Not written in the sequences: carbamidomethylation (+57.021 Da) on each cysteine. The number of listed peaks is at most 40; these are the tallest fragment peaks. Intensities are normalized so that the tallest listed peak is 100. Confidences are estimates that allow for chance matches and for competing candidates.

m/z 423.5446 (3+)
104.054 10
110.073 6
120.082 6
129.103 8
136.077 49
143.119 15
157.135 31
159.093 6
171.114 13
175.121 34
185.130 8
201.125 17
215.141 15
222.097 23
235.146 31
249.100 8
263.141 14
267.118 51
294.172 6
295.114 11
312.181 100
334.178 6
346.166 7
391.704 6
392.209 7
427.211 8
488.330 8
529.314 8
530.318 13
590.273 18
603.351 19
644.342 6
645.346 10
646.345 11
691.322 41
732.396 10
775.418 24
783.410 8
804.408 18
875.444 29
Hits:
#1 MYVALTYDHR, probability 99%
PTMs: none
Molecular formula: C57H85N15O16S
Calculated mass: 1267.6019 Da
Error: +7.9 ppm
Intensity explained: 73%
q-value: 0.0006
Source protein: Dihydrolipoyllysine-residue succinyltransferase component of 2-oxoglutarate dehydrogenase complex, mitochondrial (DLST, P36957)
Protein positions: 416-425
Species: Homo sapiens
Peak assignments: y2 at 312.181, a2 at 267.118, imm Y at 136.077, y5 at 691.322, y1 at 175.121, int YV-28 at 235.146, int AL-28 at 157.135, y7 at 875.444, y6 at 804.408, y4 at 590.273, int LT at 215.141, int VA-28 at 143.119, int YV at 263.141, int VA at 171.114, b2 at 295.114, imm M at 104.054, int AL at 185.130, y3 at 427.211, y5(2+) at 346.166, imm H at 110.073, y2-18 at 294.172, int YVA at 334.178

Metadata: The sample was taken from Homo sapiens. Experimental condition: strain: RKO; material: cell lysate; health: colorectal cancer; treatment: vehicle (DMSO). The proteins underwent trypsin digestion. Which instrument and fragmentation? Orbitrap Fusion Lumos and HCD.